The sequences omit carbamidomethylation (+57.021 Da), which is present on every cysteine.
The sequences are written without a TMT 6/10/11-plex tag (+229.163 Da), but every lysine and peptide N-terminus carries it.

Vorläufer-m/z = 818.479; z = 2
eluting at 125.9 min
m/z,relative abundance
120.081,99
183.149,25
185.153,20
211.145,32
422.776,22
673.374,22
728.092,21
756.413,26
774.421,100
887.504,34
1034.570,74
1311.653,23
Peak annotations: 673.374 [b4], 774.421 [b5 +T], 887.504 [b6 +I], 1034.570 [b7 +F], 756.413 [b5-H2O], 183.149 [internal-PI-CO], 211.145 [internal-PI], 120.081 [immonium F]
Suggested sequence: NLESTIFPIIFL (85%)
Intensity explained: 83% | From protein: Lysosome membrane protein 2 isoform X1 (scarb2b, A0A2R8Q7M1) | Location: 408-419 | Species: Danio rerio | Precursor neutral mass: 1634.943 Da | Termini: one end was not made by the enzyme | Residues whose order the peaks leave open: N1-S4, P8-L12

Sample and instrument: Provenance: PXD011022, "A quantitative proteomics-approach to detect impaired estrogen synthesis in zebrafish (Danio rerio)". Sample species: Danio rerio. Proteolytic enzyme: trypsin. The experiment used Q Exactive as its mass spectrometer.